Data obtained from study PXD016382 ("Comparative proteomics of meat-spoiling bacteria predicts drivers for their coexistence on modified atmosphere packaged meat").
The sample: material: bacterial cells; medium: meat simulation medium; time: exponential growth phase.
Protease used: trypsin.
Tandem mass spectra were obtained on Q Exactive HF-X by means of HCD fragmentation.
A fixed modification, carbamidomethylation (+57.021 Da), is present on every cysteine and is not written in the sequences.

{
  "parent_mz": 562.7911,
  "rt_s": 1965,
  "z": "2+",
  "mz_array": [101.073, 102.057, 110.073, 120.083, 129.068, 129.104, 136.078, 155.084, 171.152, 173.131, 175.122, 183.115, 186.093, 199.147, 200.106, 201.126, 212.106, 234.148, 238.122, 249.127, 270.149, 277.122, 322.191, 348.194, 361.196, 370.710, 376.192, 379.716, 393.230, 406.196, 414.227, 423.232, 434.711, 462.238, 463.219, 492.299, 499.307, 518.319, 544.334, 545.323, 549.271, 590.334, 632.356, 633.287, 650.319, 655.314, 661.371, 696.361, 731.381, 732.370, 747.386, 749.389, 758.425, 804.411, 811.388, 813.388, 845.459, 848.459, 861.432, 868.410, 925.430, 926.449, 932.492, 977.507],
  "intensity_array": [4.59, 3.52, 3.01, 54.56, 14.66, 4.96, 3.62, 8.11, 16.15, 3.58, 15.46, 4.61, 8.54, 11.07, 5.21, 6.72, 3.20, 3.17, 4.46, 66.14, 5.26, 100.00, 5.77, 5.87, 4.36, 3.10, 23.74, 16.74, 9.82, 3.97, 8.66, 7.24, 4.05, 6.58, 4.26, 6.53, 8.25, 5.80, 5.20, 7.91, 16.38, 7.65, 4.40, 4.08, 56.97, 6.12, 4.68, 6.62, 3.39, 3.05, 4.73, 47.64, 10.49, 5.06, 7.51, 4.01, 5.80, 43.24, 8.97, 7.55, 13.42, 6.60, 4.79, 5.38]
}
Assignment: FEVVTSNNSK
ID confidence: 99%
PTMs: none; Molecular formula: C48H77N13O18; Calculated mass: 1123.5510 Da; Error: +14.8 ppm; Explained intensity: 63%; Cleavages seen: 8 of 9; Order not shown by the fragments: S9-K10
Peaks accounted for:
E immonium 102.057
F immonium 120.083
y1-H2O 129.104
internal-VV-CO 171.152
internal-VT-CO 173.131
internal-VT-H2O 183.115
internal-VV 199.147
internal-VT 201.126
y2 234.148
a2 249.127
b2 277.122
y3 348.194
b3 376.192
y4 462.238
y5 549.271
y6-NH3 633.287
y6 650.319
y7-H2O 731.381
y7 749.389
y8 848.459
y9 977.507